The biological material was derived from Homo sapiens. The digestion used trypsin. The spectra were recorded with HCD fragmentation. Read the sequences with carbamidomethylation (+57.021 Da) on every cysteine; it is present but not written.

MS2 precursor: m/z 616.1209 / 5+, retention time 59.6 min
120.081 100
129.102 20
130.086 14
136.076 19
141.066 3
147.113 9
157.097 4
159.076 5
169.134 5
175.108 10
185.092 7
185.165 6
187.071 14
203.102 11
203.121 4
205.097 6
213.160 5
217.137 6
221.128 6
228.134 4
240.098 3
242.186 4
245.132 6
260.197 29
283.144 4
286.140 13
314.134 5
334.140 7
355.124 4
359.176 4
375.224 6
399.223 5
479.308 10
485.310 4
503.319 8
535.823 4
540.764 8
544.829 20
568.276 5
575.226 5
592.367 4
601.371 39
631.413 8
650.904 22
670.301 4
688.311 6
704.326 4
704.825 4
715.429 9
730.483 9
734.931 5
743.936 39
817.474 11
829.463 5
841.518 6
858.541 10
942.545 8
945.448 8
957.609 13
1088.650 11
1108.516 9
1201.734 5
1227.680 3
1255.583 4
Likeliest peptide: TTEQDLKEYFSTFGEVLMVQVKKDLK
How sure: 99%
Chemical formula: C139H222N32O44S
Calculated monoisotopic mass: 3075.5838 Da
Mass error: -5.1 ppm
Cleavages seen: 20 of 25
Source protein: TAR DNA-binding protein 43 (TARDBP, Q13148)
Peak identities:
  147.113 y1
  260.197 y2
  375.224 y3
  503.319 y4
  631.413 y5
  730.483 y6
  858.541 y7
  957.609 y8
  479.308 y8^2+
  1088.650 y9
  544.829 y9^2+
  1201.734 y10
  601.371 y10^2+
  650.904 y11^2+
  715.429 y12^2+
  743.936 y13^2+
  817.474 y14^2+
  203.102 b2
  575.226 b5
  688.311 b6
  945.448 b8
  1108.516 b9
  1255.583 b10
  129.102 y1-18
  130.086 y1-17
  242.186 y2-18
  485.310 y4-18
  841.518 y7-17
  535.823 y9-18^2+
  592.367 y10-18^2+
  734.931 y13-18^2+
  185.092 b2-18
  314.134 b3-18
  670.301 b6-18
  175.108 a2
  159.076 int. GE-28
  185.165 int. VL-28
  187.071 int. GE
  205.097 int. FG
  213.160 int. VL
  217.137 int. LM-28
  228.134 int. VQ
  245.132 int. LM
  286.140 int. GEV
  334.140 int. FGE
  359.176 int. MVQ
  399.223 int. GEVL
  568.276 int. KEYF
  120.081 Imm-F
  136.076 Imm-Y